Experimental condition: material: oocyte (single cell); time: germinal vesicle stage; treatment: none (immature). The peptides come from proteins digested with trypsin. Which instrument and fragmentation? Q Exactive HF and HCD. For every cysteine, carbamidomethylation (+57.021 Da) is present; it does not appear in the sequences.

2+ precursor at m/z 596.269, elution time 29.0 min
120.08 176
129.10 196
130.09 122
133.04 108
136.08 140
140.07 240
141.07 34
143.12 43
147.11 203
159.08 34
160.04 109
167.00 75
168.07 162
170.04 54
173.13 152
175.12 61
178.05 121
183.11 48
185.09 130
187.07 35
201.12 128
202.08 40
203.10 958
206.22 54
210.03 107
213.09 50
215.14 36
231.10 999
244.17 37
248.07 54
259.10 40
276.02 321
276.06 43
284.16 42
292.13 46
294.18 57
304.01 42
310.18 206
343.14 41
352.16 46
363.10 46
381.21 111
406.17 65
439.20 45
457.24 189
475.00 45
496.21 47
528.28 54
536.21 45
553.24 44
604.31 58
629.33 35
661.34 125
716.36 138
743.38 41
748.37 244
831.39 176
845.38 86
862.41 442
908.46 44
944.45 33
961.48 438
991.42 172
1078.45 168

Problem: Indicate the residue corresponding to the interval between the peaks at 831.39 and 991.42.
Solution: The interval measures 160.03 and matches cysteine (C) with carbamidomethylation, residue mass 160.03.

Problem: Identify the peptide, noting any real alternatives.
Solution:
- LSCDSTFSFK	0.90

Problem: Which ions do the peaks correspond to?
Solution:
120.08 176 F immonium
129.10 196 y1-H2O
130.09 122 y1-NH3
133.04 108 C(cam) immonium
136.08 140 ?
140.07 240 ?
141.07 34 ?
143.12 43 ?
147.11 203 y1
159.08 34 ?
160.04 109 ?
167.00 75 ?
168.07 162 ?
170.04 54 ?
173.13 152 a2
175.12 61 ?
178.05 121 ?
183.11 48 b2-H2O
185.09 130 ?
187.07 35 ?
201.12 128 b2
202.08 40 ?
203.10 958 ?
206.22 54 ?
210.03 107 ?
213.09 50 ?
215.14 36 ?
231.10 999 ?
244.17 37 ?
248.07 54 ?
259.10 40 ?
276.02 321 ?
276.06 43 ?
284.16 42 ?
292.13 46 ?
294.18 57 y2
304.01 42 ?
310.18 206 ?
343.14 41 b3-H2O
352.16 46 ?
363.10 46 internal SCD
381.21 111 y3
406.17 65 ?
439.20 45 ?
457.24 189 ?
475.00 45 ?
496.21 47 y8++
528.28 54 y4
536.21 45 ?
553.24 44 ?
604.31 58 ?
629.33 35 y5
661.34 125 ?
716.36 138 y6
743.38 41 ?
748.37 244 ?
831.39 176 y7
845.38 86 ?
862.41 442 ?
908.46 44 ?
944.45 33 ?
961.48 438 ?
991.42 172 y8
1078.45 168 y9

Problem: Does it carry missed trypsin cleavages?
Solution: There are none.

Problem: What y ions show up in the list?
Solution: y1, y2, y3, y4, y5, y6, y7, y8 and y9.

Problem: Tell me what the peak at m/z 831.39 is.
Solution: The peak at m/z 831.39 is assigned to y7, which represents the last 7 residues (DSTFSFK), charge 1+.

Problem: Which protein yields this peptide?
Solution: Zygote arrest protein 1 (ZAR1, Q86SH2), residues 412 to 421.